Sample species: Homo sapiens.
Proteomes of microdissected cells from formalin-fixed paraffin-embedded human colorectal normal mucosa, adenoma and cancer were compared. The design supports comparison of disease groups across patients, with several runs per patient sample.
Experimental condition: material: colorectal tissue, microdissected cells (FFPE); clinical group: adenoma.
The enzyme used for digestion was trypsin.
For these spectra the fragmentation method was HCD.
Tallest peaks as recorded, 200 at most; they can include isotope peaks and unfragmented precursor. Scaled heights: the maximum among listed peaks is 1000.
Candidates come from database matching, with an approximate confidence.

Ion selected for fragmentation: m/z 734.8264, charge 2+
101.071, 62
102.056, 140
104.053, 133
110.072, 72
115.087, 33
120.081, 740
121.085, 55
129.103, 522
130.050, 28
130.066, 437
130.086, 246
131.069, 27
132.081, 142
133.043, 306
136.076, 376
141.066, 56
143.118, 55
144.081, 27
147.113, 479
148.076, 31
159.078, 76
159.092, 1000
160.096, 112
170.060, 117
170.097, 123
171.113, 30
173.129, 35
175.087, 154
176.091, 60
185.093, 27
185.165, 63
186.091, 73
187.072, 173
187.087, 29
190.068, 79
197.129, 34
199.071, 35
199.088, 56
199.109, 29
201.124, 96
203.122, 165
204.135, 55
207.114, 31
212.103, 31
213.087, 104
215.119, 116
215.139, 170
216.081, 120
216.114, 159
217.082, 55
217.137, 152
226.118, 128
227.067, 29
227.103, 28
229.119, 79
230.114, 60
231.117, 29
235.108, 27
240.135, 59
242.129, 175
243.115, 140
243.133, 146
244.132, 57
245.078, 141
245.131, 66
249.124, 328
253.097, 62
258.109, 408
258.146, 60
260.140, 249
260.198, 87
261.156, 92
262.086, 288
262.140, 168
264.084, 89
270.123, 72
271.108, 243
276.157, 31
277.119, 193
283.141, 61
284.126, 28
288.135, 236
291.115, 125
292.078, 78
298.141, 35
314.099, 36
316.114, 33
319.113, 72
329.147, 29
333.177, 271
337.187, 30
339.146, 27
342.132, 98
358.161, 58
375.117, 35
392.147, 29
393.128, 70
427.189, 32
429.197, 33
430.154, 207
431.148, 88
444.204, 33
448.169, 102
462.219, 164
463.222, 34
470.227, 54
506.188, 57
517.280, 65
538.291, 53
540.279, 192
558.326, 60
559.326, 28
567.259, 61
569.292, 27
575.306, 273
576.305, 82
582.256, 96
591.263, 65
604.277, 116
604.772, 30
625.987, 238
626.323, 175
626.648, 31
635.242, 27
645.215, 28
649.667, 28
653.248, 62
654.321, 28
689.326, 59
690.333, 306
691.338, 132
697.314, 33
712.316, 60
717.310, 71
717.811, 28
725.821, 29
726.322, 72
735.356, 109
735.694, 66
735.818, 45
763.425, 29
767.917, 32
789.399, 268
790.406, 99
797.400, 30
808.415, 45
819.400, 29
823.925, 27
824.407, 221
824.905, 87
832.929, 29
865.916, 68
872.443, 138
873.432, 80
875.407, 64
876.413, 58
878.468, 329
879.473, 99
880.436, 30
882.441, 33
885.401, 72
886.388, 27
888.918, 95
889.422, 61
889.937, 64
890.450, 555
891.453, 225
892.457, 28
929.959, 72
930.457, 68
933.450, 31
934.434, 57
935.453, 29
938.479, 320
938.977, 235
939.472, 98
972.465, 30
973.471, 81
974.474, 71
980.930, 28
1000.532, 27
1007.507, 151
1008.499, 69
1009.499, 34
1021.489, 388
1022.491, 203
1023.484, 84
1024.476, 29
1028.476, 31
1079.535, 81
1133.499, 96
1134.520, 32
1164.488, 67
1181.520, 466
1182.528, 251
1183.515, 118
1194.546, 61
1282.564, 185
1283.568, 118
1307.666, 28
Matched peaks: imm. E 102.056 | imm. M 104.053 | y(1)-H2O 129.103 | y(1)-NH3 130.086 | imm. C(cam) 133.043 | y(1) 147.113 | imm. W 159.092 | imm. W isotope 160.096 | y(2)-H2O 244.132 | a(2) 260.140 | y(2) 262.140 | b(2)-H2O 270.123 | b(2) 288.135 | EAD internal 316.114 | y(3) 333.177 | DLE internal 358.161 | TC(+57.02)M-H2O internal 375.117 | TC(+57.02)M internal 393.128 | DLEA internal 429.197 | b(3)-H2O 430.154 | b(3) 448.169 | y(4) 462.219 | y(4) isotope 463.222 | y(5) 575.306 | y(5) isotope 576.305 | y(10)-H2O 2+ 582.256 | y(10) 2+ 591.263 | y(6) 690.333 | y(6) isotope 691.338 | parent-H2O 2+ 725.821 | y(7) 789.399 | y(7) isotope 790.406 | y(8)-H2O 872.443 | y(8) 890.450 | y(8) isotope 891.453 | y(8) 2nd isotope 892.457 | y(9) 1021.489 | y(9) isotope 1022.491 | y(10)-NH3 1164.488 | y(10) 1181.520 | y(10) isotope 1182.528 | y(11) 1282.564 | y(11) isotope 1283.568
Proposed sequence: WTC(+57.02)MTVDLEADK
Confidence in the match: firm, 99%
Modified residues: carbamidomethylation on C3
Calculated mass: 1467.6374 Da
Error: +0.6 ppm
Share of listed intensity explained: 39%
Bond coverage: 11 of 11
Protein: Transforming acidic coiled-coil-containing protein 2 (TACC2, O95359)
Protein's organism: Homo sapiens
Neutral mass: 1467.638 Da
Order not fixed by the main ion series: none